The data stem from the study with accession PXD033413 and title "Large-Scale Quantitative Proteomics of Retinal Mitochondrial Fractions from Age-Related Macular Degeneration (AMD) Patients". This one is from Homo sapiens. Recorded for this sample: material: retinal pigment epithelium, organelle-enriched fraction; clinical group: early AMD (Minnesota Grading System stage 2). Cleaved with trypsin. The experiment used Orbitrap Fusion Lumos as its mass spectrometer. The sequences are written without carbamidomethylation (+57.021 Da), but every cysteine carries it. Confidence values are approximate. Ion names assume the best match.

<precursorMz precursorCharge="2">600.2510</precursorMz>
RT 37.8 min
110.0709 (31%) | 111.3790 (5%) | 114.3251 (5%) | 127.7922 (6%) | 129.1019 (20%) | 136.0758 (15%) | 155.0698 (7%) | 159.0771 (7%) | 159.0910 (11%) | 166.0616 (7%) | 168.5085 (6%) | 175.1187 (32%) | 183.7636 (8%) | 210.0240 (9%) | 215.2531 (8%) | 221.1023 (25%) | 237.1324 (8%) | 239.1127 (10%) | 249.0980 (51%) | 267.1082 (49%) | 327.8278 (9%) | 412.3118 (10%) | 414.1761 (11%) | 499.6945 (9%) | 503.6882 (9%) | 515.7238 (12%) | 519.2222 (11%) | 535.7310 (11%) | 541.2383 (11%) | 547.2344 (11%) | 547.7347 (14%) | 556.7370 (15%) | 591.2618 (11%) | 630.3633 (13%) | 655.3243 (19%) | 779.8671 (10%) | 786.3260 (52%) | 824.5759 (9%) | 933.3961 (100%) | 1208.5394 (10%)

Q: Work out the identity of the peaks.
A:
  175.1187 y1
  786.3260 y6
  933.3961 y7
  535.7310 y8²⁺
  267.1082 b2
  414.1761 b3
  249.0980 b2-H2O
  239.1127 a2
  110.0709 imm. H
  136.0758 imm. Y

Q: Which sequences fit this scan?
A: EHFGMYMER, 0.99

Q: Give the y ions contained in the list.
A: y1, y6, y7 and y8.

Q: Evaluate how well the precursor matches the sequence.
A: Since the calculated m/z is 600.2523, the error works out to -2.1 ppm.